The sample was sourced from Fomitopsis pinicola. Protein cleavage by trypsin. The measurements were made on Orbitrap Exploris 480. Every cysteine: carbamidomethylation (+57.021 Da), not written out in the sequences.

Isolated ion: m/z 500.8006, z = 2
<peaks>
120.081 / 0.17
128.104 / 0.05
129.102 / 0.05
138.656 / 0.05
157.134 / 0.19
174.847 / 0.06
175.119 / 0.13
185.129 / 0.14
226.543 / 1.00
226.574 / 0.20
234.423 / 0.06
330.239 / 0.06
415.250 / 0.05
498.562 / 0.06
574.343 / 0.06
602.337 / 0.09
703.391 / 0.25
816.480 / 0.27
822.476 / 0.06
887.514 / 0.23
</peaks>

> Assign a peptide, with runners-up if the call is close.
LALTQWIR 0.99

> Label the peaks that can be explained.
y6 (816.48), y5 (703.39), y7 (887.51), a2 (157.13), b2 (185.13), y1 (175.12), y4 (602.34)

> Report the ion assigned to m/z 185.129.
For m/z 185.129, the assignment is b2: the first 2 residues (LA), charge 1+.

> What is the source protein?
HCP-like protein (DAEQUDRAFT_705446, A0A165SQB5, Daedalea quercina), residues 639 to 646 (other genes whose proteins hold it: 1).

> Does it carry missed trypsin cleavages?
Zero.

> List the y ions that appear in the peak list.
y1, y4, y5, y6 and y7.